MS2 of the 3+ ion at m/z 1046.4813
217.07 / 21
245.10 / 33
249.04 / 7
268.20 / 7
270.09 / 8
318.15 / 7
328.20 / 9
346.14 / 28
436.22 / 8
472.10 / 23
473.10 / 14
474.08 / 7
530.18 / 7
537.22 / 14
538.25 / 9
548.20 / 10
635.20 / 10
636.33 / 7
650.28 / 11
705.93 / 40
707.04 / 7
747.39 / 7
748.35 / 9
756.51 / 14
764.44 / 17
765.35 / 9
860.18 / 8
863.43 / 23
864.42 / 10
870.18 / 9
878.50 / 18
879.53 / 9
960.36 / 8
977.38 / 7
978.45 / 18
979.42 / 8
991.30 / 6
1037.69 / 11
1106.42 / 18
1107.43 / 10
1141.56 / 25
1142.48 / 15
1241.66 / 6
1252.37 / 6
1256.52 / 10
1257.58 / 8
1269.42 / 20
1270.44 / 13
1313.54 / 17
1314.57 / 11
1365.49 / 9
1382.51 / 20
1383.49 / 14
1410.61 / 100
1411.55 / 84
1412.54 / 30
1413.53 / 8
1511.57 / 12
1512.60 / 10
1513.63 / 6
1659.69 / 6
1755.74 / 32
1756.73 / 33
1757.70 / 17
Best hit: DNKDGSC[+57.0215]TVEYIPFTPGDYDVNITFGGR (99%)
Error: +4.4 ppm | Matched intensity: 66% | Cleavages seen: 16 of 27 | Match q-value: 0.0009 | From protein: Filamin-C (FLNC, Q14315) | Residues the ladder does not order: D1-G5, S6-V9, P13-F14, F25-R28
Marked peaks:
mz,ion
436.22,y4+
530.18,b5+
537.22,y5+
635.20,b11++
650.28,y6+
705.93,y13++
756.51,y14++
764.44,y7+
765.35,y7+ iso1
860.18,b8-H2O+
863.43,y8+
878.50,y16++
960.36,b9-NH3+ or y9-H2O+
977.38,b9+
978.45,y9+
979.42,y9+ iso1
1106.42,b10+
1107.43,b10+ iso1
1141.56,y10+
1142.48,y10+ iso1
1256.52,y11+
1257.58,y11+ iso1
1269.42,b11+
1270.44,b11+ iso1
1313.54,y12+
1314.57,y12+ iso1
1365.49,b12-NH3+
1382.51,b12+
1383.49,b12+ iso1
1410.61,y13+
1411.55,y13+ iso1
1511.57,y14+ or y27++
1755.74,y16+
1756.73,y16+ iso1

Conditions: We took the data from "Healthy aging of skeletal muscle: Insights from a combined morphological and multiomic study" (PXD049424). Biological source: Homo sapiens. Conditions of this sample: material: skeletal muscle biopsy; clinical group: healthy (no neuromuscular disorder); extract: whole tissue protein lysate, tryptic digest. The digest was prepared with trypsin. Fragmentation by HCD; spectra measured on Orbitrap Fusion Lumos. Fragment m/z values are accurate only to about 0.5.